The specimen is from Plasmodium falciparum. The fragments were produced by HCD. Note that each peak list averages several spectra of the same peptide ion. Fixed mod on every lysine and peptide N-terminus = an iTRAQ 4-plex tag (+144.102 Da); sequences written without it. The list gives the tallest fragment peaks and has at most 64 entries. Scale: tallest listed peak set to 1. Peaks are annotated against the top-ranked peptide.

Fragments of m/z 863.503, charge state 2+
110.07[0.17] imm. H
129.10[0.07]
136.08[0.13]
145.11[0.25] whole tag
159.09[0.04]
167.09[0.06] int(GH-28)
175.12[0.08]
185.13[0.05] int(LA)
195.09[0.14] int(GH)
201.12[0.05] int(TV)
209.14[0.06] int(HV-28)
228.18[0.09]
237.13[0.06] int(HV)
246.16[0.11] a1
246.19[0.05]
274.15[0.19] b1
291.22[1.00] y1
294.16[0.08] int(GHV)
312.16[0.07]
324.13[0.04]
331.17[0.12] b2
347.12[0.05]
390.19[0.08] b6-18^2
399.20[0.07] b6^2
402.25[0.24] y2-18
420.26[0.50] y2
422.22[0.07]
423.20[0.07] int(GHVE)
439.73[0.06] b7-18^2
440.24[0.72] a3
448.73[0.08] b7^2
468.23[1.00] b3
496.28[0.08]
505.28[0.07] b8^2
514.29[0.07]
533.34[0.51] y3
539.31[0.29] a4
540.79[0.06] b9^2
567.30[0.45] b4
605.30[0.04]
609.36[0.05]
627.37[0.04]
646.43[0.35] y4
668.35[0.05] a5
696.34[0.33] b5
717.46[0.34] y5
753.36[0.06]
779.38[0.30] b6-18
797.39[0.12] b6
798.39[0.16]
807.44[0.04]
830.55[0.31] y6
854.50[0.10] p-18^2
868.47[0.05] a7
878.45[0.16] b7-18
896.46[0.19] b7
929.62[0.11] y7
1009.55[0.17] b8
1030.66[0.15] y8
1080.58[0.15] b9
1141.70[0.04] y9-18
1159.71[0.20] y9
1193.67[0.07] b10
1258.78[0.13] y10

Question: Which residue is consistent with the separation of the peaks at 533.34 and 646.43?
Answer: Between the peaks lies a gap of 113.09, matching leucine or isoleucine (L/I), for which the residue mass is 113.08.

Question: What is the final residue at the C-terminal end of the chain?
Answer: That is lysine (K).

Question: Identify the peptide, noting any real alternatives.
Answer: {"EGHVETVLALLEK": "very strong, 99%"}

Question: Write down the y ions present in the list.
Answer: y1, y2, y3, y4, y5, y6, y7, y8, y9 and y10.

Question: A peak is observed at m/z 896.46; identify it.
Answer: The annotation at m/z 896.46 is b7, which stands for the first 7 residues (EGHVETV), charge 1+.

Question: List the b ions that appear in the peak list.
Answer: b1, b2, b3, b4, b5, b6, b7, b8, b9 and b10.